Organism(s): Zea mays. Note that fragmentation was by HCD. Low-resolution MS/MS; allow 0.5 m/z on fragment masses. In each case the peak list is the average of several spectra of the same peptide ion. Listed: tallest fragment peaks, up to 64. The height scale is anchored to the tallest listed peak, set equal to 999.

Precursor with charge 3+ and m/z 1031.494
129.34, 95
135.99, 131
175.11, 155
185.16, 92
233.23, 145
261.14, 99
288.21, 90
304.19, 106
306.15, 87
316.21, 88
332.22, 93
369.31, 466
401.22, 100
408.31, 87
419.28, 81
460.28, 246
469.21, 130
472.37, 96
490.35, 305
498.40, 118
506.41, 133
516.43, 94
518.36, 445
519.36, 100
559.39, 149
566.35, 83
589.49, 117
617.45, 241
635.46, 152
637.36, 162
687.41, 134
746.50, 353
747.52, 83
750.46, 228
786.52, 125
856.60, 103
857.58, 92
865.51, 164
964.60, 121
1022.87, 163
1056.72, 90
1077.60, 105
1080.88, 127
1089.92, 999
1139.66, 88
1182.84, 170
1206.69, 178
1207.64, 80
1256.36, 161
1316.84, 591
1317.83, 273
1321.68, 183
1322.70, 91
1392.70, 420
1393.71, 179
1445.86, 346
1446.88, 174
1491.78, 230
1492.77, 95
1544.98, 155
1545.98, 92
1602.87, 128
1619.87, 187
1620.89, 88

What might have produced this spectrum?
YSAM(ox)LFSVPSFQVQVADELVDDEHPPR (0.99)

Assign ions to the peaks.
| m/z | ion |
|---|---|
| 1089.92 | y19++ |
| 369.31 | y3 |
| 1392.70 | y12 |
| 746.50 | y13++ |
| 617.45 | y5-H2O |
| 1491.78 | y13 |
| 750.46 | y6 |
| 1619.87 | y14 |
| 1321.68 | y11 |
| 1393.71 | y12 isotope |
| 1206.69 | y10 |
| 1182.84 | y21++ |
| 865.51 | y7 |
| 1256.36 | y22++ |
| 175.11 | y1 |
| 635.46 | y5 |
| 233.23 | b2-H2O |
| 506.41 | y4 |
| 469.21 | b4 |
| 964.60 | y8 |
| 304.19 | b3-H2O |
| 1077.60 | y9 |
| 1492.77 | y13 isotope |
| 185.16 | y3++ |
| 1322.70 | y11 isotope |
| 1620.89 | y14 isotope |
| 1207.64 | y10 isotope |

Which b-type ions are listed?
b4.